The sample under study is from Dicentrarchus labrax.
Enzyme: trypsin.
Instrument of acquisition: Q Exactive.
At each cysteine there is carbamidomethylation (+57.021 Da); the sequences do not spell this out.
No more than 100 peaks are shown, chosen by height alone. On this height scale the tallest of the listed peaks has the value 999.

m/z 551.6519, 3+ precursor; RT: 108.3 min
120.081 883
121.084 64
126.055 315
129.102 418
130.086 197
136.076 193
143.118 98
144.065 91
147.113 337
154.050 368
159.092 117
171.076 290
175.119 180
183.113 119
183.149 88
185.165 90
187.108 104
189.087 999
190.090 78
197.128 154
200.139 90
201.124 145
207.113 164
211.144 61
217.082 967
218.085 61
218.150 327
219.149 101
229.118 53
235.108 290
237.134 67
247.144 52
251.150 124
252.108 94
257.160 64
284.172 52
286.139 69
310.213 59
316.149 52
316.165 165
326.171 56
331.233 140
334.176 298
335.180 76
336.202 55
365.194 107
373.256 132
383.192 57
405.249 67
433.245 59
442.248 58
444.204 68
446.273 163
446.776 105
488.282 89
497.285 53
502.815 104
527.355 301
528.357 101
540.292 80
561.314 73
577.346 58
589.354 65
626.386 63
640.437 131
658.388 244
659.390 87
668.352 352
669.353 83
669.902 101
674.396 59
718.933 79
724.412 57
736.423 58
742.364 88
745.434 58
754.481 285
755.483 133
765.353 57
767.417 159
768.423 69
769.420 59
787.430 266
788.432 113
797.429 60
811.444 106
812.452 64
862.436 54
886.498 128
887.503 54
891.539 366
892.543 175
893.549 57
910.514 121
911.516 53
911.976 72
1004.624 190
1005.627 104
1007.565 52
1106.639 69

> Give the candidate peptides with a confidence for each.
SEVSFVIHNLPVLAK (prob. 99%)

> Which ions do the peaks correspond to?
147.113 -> y(1), 218.150 -> y(2), 331.233 -> y(3), 527.355 -> y(5), 640.437 -> y(6), 754.481 -> y(7), 891.539 -> y(8), 446.273 -> y(8)(2+), 1004.624 -> y(9), 502.815 -> y(9)(2+), 718.933 -> y(13)(2+), 217.082 -> b(2), 316.149 -> b(3), 129.102 -> y(1)-H2O, 130.086 -> y(1)-NH3, 200.139 -> y(2)-H2O, 201.124 -> y(2)-NH3, 189.087 -> a(2), 183.149 -> internal LP-CO, 187.108 -> internal VS, 197.128 -> internal PV, 207.113 -> internal SF-CO, 211.144 -> internal LP, 219.149 -> internal FV-CO, 229.118 -> internal EV, 235.108 -> internal SF, 247.144 -> internal FV, 251.150 -> internal IH, 252.108 -> internal HN, 310.213 -> internal LPV, 316.165 -> internal VSF-H2O, 334.176 -> internal VSF, 365.194 -> internal IHN, 433.245 -> internal VSFV, 497.285 -> internal FVIH, 120.081 -> immonium F, 121.084 -> immonium F+i, 190.090 -> a(2)+i, 218.085 -> b(2)+i, 335.180 -> internal VSF+i, 446.776 -> y(8)(2+)+i, 528.357 -> y(5)+i, 755.483 -> y(7)+i, 892.543 -> y(8)+i, 893.549 -> y(8)+2i, 1005.627 -> y(9)+i

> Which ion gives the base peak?
m/z 189.087: a(2), the first 2 residues (SE), charge 1+, minus CO.